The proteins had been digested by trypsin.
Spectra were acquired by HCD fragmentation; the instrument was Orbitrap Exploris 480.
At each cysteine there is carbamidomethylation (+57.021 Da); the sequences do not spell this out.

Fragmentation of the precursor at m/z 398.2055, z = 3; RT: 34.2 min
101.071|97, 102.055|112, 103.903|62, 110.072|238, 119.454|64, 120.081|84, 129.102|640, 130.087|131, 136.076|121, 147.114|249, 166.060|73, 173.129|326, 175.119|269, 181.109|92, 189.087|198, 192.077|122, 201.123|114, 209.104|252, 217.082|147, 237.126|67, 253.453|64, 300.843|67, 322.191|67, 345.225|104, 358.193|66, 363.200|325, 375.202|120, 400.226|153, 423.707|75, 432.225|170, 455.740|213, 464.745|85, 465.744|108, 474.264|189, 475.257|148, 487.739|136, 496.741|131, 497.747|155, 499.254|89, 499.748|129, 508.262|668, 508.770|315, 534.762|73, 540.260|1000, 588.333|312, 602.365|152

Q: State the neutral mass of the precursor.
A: Neutral mass: 1191.595 Da; formula: (m/z − 1.00728) × 3.

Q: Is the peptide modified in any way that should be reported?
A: Yes. Modification(s): oxidation on M5.

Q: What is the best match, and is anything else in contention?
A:
- LSENM[Oxidation]KEAVR: very strong

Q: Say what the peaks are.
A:
* 175.12 = y1
* 345.23 = y3
* 474.26 = y4
* 602.37 = y5
* 375.20 = y6^2
* 432.23 = y7^2
* 496.74 = y8^2
* 540.26 = y9^2
* 201.12 = b2
* 400.23 = y7-CH4SO^2
* 423.71 = y7-NH3^2
* 464.75 = y8-CH4SO^2
* 487.74 = y8-H2O^2
* 508.26 = y9-CH4SO^2
* 173.13 = a2
* 102.06 = immonium E

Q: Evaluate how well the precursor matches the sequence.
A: Theoretical m/z = 398.2045, thus error = +2.4 ppm.